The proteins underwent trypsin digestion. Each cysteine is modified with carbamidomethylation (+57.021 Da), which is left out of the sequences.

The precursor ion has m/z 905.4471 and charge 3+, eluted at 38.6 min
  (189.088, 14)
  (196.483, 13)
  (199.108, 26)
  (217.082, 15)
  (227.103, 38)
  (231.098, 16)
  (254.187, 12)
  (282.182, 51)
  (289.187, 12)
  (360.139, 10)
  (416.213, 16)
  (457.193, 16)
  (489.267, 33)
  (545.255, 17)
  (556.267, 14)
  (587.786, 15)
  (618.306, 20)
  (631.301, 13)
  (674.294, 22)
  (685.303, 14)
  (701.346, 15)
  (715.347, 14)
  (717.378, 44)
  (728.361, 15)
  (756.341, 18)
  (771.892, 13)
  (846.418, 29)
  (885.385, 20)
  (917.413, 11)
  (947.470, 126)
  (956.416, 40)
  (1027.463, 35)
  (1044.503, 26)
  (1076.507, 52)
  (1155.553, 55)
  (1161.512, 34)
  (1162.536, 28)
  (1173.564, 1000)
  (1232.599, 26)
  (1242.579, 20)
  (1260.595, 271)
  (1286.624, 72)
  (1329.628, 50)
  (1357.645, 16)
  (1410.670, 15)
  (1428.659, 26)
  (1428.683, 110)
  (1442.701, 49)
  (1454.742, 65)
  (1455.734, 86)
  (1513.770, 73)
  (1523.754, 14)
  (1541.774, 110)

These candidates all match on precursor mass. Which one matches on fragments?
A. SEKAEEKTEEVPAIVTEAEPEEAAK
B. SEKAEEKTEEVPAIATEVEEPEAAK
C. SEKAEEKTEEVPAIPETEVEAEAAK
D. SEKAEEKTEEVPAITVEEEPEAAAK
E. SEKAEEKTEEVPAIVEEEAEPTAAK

C

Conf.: high
What each peak is: a2 (189.088) | PE-CO internal (199.108) | b2 (217.082) | PE internal (227.103) | TE internal (231.098) | PAI internal (282.182) | y3 (289.187) | TEE internal (360.139) | b4 (416.213) | PETE internal (457.193) | y5 (489.267) | b5 (545.255) | y6 (618.306) | b6 (674.294) | PETEVE internal (685.303) | y7 (717.378) | y8 (846.418) | y9 (947.470) | y10 (1076.507) | y11-H2O (1155.553) | b10 (1161.512) | y11 (1173.564) | a11 (1232.599) | b11-H2O (1242.579) | b11 (1260.595) | b12 (1357.645) | b13-H2O (1410.670) | b13 (1428.683) | y14 (1454.742) | y14 13C (1455.734) | a14 (1513.770) | b14-H2O (1523.754) | b14 (1541.774)